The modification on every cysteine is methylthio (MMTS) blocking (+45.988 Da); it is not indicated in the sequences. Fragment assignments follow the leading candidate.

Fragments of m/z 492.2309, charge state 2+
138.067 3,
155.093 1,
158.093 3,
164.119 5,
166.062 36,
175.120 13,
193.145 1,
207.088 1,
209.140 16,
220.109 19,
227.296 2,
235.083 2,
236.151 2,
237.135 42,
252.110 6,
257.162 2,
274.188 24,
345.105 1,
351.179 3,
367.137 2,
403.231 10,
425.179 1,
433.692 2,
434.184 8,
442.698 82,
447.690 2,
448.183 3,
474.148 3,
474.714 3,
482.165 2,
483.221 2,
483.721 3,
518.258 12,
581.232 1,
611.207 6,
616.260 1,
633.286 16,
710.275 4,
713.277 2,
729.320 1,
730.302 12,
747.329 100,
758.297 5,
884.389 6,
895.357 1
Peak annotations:
175.120 → y1+
274.188 → y2+
403.231 → y3+
518.258 → y4+
633.286 → y5+
747.329 → y6+
884.389 → y7+
442.698 → y7++
237.135 → b2+
351.179 → b3+
581.232 → b5+
710.275 → b6+
158.093 → y1-NH3+
257.162 → y2-NH3+
616.260 → y5-NH3+
729.320 → y6-H2O+
730.302 → y6-NH3+
433.692 → y7-H2O++
434.184 → y7-NH3++
209.140 → a2+
483.721 → precursor-NH3++
252.110 → int HN
345.105 → int NDD
367.137 → int HND
474.148 → int NDDE
482.165 → int HNDD
Possible sequences:
  VHNDDEVR | 0.99
Calculated mass: 982.4468 Da
Precursor mass error: +0.4 ppm
Share of listed intensity explained: 79%
Bonds covered: 7 of 7
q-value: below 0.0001
Neutral mass: 982.447 Da

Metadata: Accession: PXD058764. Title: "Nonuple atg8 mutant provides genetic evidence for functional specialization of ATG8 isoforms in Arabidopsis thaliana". Species: Arabidopsis thaliana. Conditions of this sample: strain: Col-0; material: seedlings, 7-day-old; extract: streptavidin pull-down of biotinylated proteins, on-bead trypsin digest. For digestion, trypsin was used. The instrument was Orbitrap Exploris 480, and the fragmentation method was HCD.